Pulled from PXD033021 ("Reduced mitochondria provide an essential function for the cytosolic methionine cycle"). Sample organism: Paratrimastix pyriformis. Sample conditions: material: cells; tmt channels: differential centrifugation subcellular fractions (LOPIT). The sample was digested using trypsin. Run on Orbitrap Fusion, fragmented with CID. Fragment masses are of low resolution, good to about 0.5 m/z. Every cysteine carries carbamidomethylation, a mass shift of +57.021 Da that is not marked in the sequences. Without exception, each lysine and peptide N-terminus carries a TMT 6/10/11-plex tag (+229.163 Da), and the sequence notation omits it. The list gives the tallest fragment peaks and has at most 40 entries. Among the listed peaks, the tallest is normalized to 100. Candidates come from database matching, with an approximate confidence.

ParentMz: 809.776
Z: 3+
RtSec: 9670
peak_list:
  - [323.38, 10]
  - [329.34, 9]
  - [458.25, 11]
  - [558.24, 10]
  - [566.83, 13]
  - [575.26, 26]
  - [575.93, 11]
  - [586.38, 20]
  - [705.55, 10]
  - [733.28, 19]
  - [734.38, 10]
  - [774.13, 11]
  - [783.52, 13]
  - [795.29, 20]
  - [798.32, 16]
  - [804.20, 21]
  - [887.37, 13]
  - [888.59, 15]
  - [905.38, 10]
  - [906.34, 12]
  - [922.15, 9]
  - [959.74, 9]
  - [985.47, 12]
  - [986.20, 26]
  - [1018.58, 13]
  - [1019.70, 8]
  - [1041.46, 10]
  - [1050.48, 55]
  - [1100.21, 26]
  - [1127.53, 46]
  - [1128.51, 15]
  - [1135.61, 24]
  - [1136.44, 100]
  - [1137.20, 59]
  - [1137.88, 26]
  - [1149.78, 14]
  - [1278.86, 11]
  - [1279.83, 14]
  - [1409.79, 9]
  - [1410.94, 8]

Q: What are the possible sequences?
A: VEGAFATIMEW(+3.99)ANEIKR, probability 90%

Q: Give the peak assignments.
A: {"y3²⁺": 323.38, "y5": 888.59, "y6": 959.74, "y9": 1409.79, "y9²⁺": 705.55, "y15²⁺": 985.47, "y16²⁺": 1050.48, "b1": 329.34, "b2": 458.25, "b4": 586.38, "b5": 733.28, "b7": 905.38, "b8": 1018.58, "b16²⁺": 1127.53, "b7-H2O": 887.37, "b9²⁺ or y7²⁺": 575.26, "y7 or b9": 1149.78, "y8 or b10": 1278.86, "b5+i": 734.38, "b8+i": 1019.70, "y9+i": 1410.94}

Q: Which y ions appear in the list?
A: y3, y5, y6, y9, y15 and y16.